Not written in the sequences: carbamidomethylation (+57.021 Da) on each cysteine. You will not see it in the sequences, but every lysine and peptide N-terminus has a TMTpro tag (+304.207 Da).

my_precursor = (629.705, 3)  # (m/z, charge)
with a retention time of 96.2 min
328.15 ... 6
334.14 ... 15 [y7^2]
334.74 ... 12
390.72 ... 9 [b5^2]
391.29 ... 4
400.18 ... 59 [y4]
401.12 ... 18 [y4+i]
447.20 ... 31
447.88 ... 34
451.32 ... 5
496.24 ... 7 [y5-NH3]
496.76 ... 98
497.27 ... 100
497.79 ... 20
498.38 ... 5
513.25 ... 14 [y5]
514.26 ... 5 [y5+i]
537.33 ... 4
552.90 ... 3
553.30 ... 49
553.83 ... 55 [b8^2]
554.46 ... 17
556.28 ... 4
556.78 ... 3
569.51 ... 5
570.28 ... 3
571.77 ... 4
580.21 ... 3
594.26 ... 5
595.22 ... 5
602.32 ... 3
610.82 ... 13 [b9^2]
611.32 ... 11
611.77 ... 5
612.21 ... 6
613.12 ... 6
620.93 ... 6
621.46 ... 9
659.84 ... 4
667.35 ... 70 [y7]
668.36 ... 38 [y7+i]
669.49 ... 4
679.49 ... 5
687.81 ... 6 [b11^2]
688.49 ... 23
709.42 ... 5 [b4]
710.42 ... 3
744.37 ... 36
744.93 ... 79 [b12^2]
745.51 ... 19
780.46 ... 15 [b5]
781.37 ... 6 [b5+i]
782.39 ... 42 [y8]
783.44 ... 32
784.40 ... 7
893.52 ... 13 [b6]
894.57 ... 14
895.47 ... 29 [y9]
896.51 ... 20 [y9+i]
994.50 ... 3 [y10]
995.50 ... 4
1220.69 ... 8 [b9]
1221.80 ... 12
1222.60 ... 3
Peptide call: YAGLALVLDPGLPAGR
Match probability: 99%
Modified residues: only the fixed ones | Calculated monoisotopic mass: 1886.0950 Da | Matched intensity: 46% | From protein: Probable helicase HelY (KY5_1432c, A0A291Q3V7) | Organism: Streptomyces formicae | Observed mass: 1886.093 Da | Stretches of unproven order: Y1-L4, P10-G11, P13-R16

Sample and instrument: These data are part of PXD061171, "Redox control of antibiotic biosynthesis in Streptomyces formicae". Species of origin: Streptomyces formicae. Peptides were generated by digestion with trypsin. Setup: Orbitrap Eclipse, CID. Fragment tolerance: 0.5 m/z.